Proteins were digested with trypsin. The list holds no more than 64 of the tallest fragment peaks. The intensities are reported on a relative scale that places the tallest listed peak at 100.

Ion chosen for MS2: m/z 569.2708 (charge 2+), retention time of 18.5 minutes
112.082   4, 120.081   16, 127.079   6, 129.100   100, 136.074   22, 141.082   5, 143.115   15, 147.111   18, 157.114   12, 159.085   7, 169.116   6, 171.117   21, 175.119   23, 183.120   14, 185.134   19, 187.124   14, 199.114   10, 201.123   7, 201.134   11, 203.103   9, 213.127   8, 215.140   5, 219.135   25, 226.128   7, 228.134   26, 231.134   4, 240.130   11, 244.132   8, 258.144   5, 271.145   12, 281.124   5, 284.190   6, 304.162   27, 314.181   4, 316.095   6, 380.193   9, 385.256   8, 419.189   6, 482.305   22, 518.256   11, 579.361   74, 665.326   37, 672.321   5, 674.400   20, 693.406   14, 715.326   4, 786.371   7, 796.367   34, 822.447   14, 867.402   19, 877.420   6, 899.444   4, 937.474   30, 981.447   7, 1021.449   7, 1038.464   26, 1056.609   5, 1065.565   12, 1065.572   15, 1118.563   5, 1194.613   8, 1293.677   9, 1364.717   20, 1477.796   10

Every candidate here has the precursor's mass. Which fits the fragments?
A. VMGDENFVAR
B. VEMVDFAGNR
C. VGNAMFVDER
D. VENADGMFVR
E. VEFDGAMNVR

Select C (VGNAMFVDER).

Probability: 0.99
What each peak is: imm(F) at 120.081 | a2+ at 129.100 | y1+ at 175.119 | y2+ at 304.162 | y3+ at 419.189 | y4+ at 518.256 | y5+ at 665.326 | y6+ at 796.367 | y7+ at 867.402 | y8+ at 981.447 | y9-NH3+ at 1021.449 | y9+ at 1038.464